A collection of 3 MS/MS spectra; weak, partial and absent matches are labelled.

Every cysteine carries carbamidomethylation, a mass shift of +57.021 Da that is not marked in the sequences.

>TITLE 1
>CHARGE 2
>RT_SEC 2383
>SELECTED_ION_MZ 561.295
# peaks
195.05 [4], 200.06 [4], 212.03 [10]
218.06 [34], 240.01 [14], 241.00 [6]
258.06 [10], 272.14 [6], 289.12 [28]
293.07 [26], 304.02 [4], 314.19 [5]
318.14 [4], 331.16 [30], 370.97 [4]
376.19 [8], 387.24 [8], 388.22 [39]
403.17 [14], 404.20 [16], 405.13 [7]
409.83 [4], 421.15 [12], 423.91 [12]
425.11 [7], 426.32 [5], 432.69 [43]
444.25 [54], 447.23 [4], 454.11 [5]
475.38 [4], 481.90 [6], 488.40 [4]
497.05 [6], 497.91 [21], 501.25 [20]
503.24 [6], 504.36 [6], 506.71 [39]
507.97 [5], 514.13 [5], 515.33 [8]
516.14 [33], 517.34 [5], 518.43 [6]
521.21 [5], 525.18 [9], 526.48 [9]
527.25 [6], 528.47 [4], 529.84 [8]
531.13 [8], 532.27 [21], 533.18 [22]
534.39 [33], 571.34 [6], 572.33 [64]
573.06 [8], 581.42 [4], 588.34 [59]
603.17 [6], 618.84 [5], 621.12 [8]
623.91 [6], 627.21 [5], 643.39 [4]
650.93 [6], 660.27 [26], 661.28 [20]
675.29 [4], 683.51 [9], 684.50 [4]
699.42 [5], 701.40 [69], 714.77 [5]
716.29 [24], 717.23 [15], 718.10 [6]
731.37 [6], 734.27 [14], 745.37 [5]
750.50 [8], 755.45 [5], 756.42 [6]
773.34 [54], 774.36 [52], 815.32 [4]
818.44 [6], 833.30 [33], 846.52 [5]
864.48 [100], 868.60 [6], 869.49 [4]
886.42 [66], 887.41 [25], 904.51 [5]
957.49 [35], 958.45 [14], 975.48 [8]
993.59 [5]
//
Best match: QEYEQLIAK [90%]
Molecular formula: C50H80N12O17
Fragment annotation: 864.48: y7, 701.40: y6, 886.42: b7-18, 572.33: y5, 773.34: b6-18, 444.25: y4, 432.69: y7^2, 218.06: y2, 331.16: y3, 660.27: b5-18, 533.18: b4-17, 404.20: b3-17, 240.01: b2-18, 403.17: b3-18, 421.15: b3, 258.06: b2, 314.19: y3-17, 846.52: y7-18, 904.51: b7, 200.06: y2-18

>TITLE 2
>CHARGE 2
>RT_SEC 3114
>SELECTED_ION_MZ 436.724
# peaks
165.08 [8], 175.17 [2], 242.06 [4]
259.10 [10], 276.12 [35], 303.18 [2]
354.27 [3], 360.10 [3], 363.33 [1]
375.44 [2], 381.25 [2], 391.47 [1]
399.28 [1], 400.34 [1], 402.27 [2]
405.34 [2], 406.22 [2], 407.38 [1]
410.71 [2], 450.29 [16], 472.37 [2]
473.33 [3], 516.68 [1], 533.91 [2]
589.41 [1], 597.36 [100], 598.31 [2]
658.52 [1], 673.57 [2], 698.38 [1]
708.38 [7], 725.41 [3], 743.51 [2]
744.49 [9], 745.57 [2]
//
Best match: QFSPHTR [85%]
Molecular formula: C38H57N13O11
Fragment annotation: 597.36: y5, 276.12: y2 or b2, 259.10: b2-17 or y2-17, 744.49: y6, 745.57: y6 M+1, 598.31: y5 M+1

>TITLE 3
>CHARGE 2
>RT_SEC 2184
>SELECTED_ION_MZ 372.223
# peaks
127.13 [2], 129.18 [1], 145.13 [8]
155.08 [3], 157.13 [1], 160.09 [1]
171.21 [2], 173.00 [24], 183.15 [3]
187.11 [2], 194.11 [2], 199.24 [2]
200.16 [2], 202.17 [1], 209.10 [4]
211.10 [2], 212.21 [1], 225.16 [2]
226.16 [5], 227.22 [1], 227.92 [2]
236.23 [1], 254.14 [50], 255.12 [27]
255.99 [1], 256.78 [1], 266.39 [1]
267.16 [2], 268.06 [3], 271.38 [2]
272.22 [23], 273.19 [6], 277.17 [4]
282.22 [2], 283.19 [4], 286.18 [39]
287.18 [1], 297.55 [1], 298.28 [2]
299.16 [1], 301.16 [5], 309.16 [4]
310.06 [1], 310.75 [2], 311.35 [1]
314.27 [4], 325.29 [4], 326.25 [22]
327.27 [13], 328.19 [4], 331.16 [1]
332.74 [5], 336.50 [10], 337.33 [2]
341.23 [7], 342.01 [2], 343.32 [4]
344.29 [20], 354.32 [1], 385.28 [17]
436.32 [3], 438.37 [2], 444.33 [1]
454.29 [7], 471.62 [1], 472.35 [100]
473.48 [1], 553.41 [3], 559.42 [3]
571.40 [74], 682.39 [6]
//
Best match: GLTLSPR [25%]; else ISASLPR [20%]; else ATSVLPR [15%]
The evidence is split between these peptides.
Fragment annotation (top candidate): 472.35: y4, 254.14: b3-18 or y2-18, 272.22: b3 or y2, 385.28: b4, 341.23: y3-18, 171.21: b2, 473.48: y4 M+1

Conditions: Proteins were cut into peptides with trypsin. Method used for fragmentation: CID. Expect fragment mass errors of up to 0.5 m/z.